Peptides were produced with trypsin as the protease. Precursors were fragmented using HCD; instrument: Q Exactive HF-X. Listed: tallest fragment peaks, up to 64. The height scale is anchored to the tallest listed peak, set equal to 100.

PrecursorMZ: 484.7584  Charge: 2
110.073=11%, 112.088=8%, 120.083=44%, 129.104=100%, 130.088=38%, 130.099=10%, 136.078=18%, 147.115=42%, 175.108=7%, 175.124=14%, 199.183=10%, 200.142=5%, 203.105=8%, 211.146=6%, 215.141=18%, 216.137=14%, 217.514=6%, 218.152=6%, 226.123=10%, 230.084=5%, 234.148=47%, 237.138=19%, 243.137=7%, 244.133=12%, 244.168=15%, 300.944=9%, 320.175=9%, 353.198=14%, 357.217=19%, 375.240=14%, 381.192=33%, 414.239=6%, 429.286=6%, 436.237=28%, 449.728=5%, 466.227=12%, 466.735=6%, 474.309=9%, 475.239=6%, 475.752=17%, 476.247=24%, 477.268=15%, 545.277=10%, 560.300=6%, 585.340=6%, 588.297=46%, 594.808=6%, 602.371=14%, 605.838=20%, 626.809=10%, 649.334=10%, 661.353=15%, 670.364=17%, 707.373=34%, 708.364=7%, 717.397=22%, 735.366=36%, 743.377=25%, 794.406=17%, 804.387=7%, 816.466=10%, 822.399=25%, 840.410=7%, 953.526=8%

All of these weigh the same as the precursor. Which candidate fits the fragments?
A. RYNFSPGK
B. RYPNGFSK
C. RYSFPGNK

RYPNGFSK (B). Match counts for b and y ions: 4 for A, 7 for B and 4 for C.

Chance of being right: 0.95
What each peak is:
* 147.115 = y1
* 234.148 = y2
* 649.334 = y6
* 320.175 = b2
* 588.297 = b5
* 735.366 = b6
* 822.399 = b7
* 129.104 = y1-H2O
* 130.088 = y1-NH3
* 216.137 = y2-H2O
* 804.387 = b7-H2O
* 560.300 = a5
* 707.373 = a6
* 794.406 = a7
* 475.752 = parent-H2O^2
* 476.247 = parent-NH3^2
* 112.088 = imm R-NH3
* 120.083 = imm F
* 136.078 = imm Y
Likely co-fragmented peptide: IEKEHVDQVVTR/3 at m/z 484.94, with b2 243.137, y3 375.240, y4 474.309, y5 602.371, y6 717.397, y7 816.466, y8 953.526